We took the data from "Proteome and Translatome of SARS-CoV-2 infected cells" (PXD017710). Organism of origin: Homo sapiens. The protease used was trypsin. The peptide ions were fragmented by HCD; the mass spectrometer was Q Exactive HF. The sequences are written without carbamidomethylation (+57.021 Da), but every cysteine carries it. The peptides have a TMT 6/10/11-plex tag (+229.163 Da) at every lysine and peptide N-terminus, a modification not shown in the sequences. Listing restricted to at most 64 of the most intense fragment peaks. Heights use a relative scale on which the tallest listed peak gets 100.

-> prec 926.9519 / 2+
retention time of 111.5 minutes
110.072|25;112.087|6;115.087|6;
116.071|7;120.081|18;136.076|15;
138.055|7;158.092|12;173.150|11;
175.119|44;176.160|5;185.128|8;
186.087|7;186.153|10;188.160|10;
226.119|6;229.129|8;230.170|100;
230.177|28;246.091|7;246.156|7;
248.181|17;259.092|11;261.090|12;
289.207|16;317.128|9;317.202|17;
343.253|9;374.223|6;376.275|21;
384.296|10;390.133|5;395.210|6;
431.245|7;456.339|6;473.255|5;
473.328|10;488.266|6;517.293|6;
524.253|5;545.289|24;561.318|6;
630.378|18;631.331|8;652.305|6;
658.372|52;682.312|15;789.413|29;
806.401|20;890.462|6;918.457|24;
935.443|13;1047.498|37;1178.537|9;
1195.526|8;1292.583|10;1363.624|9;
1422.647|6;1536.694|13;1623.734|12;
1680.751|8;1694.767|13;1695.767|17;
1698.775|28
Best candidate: SGGGGLMEEMNAMLAR - almost certain, 99%
Formula: C72[13C]4H130N21[15N]O25S3 | Error: +2.6 ppm | Bonds covered: 14 of 15 | Protein: Vasodilator-stimulated phosphoprotein (VASP, P50552) | Residues: 258-273 | Species: Homo sapiens | Observed mass: 1851.889 Da
Peak labels: cleaved tag (230.170); b6+ (658.372); y1+ (175.119); b9+ (1047.498); b7+ (789.413); b5+ (545.289); b8+ (918.457); y7+ (806.401); a6+ (630.378); b1+ (317.202); a1+ (289.207); y8+ (935.443); y15+ (1536.694); internal-ME (261.090); y1-NH3+ (158.092); internal-EE (259.092); b11+ (1292.583); internal-MNA (317.128); b12+ (1363.624); b10+ (1178.537); y2-NH3+ (229.129); y10+ (1195.526); internal-LA (185.128); internal-NA (186.087); internal-MN (246.091); y2+ (246.156); b3+ (431.245); y5+ (561.318); a5+ (517.293); y13+ (1422.647); b2+ (374.223); b4+ (488.266); a8+ (890.462); immonium R-NH3 (112.087); internal-MEE (390.133); y4-NH3+ (473.255)